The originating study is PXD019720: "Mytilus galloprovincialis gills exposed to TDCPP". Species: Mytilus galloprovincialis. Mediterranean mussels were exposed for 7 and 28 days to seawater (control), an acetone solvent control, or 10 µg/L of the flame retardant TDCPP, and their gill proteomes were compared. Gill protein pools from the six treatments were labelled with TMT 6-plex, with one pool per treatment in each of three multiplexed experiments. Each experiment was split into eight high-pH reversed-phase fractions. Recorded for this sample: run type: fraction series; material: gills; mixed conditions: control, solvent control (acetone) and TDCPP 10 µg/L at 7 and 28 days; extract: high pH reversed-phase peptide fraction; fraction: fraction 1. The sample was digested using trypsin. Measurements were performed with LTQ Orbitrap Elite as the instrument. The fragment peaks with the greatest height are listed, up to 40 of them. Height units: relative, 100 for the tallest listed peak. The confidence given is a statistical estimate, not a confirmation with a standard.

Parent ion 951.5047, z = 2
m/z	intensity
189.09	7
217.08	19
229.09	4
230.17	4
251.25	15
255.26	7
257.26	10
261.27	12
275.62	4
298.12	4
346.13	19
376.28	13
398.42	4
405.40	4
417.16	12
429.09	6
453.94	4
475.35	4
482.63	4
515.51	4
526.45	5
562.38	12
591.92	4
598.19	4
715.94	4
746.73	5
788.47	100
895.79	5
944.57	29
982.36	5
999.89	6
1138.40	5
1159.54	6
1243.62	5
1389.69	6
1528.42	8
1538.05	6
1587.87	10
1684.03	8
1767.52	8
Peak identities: 376.28 (y1 +K(tmt)), 475.35 (y2 +V), 562.38 (y3 +S), 788.47 (y5 +PE), 944.57 (y7 +GV), 217.08 (b2 +SE), 346.13 (b3 +E), 417.16 (b4 +A), 189.09 (a2), 229.09 (int(NN)), 230.17 (tag ion)
Candidate sequences:
#1 SEEAINNSIGVPESVK(tmt) - 99%
Mods: a TMT 6/10/11-plex tag on K16; Chemical formula: C78[13C]4H137N20[15N]O30; Intensity explained: 56%; Protein match: Outer dynein arm-docking complex subunit 4 (MGAL_10B020476, A0A8B6DRX3); Taxon: Mytilus galloprovincialis; Neutral mass: 1900.995 Da; Residues whose order the peaks leave open: S1-E2, I5-I9, G10-V11, P12-E13